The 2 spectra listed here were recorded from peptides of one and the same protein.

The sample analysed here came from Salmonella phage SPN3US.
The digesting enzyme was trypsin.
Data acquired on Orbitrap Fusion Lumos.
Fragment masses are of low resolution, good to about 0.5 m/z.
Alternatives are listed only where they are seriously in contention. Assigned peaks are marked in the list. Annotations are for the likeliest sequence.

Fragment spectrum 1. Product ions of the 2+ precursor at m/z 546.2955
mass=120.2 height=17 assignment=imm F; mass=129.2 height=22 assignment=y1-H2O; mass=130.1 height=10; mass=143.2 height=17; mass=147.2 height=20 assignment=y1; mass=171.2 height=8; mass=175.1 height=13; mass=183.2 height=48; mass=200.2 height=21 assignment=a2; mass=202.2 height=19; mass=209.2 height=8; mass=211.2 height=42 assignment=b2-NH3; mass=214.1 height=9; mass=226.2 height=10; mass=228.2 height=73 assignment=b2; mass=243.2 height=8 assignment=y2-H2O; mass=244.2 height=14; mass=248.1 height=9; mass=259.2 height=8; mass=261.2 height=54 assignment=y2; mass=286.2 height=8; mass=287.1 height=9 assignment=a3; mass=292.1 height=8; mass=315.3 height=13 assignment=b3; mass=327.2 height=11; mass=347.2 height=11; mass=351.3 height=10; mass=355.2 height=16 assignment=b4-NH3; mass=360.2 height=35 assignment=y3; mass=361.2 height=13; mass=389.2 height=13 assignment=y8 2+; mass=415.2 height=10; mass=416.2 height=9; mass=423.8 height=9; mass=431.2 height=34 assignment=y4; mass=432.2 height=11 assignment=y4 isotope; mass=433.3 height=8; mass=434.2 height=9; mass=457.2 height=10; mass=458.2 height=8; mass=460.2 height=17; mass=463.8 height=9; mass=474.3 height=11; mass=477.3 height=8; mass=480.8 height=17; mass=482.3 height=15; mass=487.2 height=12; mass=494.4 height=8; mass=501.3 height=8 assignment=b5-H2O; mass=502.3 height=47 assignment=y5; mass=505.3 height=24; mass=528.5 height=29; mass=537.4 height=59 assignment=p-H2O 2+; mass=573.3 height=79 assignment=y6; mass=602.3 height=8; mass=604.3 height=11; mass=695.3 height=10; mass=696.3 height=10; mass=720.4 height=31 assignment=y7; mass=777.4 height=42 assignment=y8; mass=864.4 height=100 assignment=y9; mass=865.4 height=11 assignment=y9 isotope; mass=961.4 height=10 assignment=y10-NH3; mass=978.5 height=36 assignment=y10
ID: LNSGFAAAVNK
Estimated confidence: 99%
Other candidates: none close

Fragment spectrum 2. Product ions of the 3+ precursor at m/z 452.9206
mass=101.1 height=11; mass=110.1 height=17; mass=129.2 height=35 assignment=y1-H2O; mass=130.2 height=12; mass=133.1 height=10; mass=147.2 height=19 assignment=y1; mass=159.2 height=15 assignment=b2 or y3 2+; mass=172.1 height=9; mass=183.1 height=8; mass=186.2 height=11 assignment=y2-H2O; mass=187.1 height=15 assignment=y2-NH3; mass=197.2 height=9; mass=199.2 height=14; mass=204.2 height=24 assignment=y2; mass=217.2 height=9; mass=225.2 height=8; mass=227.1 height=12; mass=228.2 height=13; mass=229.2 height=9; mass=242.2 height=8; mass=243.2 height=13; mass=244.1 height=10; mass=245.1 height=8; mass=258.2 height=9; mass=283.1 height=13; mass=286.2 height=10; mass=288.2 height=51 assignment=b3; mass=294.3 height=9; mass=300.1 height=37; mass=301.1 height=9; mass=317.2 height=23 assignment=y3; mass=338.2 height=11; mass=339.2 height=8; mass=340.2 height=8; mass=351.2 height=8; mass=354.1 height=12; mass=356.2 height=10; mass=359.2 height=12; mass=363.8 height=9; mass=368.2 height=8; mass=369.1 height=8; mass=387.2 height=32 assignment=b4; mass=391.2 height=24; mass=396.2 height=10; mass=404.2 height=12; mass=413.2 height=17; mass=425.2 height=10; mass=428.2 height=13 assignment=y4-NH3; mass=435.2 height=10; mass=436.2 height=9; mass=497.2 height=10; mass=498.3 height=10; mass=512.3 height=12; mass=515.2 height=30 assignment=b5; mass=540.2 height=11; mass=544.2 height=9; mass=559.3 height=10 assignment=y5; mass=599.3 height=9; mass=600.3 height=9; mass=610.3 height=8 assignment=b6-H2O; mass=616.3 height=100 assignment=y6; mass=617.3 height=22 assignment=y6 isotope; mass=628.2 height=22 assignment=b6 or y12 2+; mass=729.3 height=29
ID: TGEVQLLGNQIGK
Estimated confidence: 99%
Other candidates: none close

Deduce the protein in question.
Uncharacterized protein (SPN3US_0054, G5DEE7).

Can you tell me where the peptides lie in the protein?
LNSGFAAAVNK (252-262), TGEVQLLGNQIGK (268-280).

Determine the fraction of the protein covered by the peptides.
6%, that is 24 of 419 residues.